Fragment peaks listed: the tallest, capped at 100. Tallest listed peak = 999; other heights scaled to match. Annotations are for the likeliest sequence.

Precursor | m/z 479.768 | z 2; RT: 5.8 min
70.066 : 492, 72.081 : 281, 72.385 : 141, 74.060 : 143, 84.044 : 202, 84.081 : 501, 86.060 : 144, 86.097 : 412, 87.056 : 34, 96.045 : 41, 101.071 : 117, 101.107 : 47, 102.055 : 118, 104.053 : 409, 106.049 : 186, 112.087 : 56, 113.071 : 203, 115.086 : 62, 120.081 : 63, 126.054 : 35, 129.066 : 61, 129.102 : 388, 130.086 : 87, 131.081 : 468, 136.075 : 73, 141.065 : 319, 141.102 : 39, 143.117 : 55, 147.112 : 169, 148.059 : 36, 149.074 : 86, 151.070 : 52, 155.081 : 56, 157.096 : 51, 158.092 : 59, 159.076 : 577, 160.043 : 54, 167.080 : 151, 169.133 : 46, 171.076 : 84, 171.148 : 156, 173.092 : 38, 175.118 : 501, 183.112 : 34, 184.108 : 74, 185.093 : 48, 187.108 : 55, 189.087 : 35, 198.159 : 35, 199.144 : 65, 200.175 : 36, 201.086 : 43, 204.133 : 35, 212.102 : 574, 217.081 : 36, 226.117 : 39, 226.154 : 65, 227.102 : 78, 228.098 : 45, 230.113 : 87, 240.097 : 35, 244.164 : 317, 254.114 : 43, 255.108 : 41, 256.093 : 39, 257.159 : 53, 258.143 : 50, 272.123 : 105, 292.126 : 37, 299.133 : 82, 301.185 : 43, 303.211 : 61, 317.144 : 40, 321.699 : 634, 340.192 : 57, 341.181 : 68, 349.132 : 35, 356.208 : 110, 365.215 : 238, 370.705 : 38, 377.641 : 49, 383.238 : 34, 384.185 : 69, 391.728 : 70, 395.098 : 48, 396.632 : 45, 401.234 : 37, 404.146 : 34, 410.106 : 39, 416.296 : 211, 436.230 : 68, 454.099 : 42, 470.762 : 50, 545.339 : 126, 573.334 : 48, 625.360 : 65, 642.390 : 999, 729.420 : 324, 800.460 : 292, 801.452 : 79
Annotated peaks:
70.07	imm. P
74.06	imm. T
84.04	imm. E-H2O
84.08	imm. K-NH3
86.10	imm. L/I
101.11	imm. K
102.06	imm. E
112.09	imm. R-NH3
131.08	a2
141.07	b2-H2O
155.08	TA-H2O internal
157.10	SP-CO internal
158.09	y1-NH3
159.08	b2
167.08	SP-H2O internal
173.09	TA internal
175.12	y1
185.09	SP internal
212.10	b3-H2O
227.10	PE internal
230.11	b3
299.13	b4-H2O
303.21	y2
317.14	b4
321.70	y5²⁺
356.21	y6-H2O²⁺
365.22	y6²⁺
391.73	y7-H2O²⁺
416.30	y3
470.76	prec-H2O²⁺
545.34	y4
625.36	y5-NH3
642.39	y5
729.42	y6
800.46	y7
Putative peptide: GTASPELKR (99%)
Modifications: none; Chemical formula: C40H71N13O14; Theoretical neutral mass: 957.5243 Da; Species: Nitrospira moscoviensis; Measured neutral mass: 957.521 Da; Residues whose order the peaks leave open: G1-T2

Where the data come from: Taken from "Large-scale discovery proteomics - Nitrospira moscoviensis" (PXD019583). The sample was taken from Nitrospira moscoviensis. Digestion: trypsin. Acquisition instrument: Q Exactive.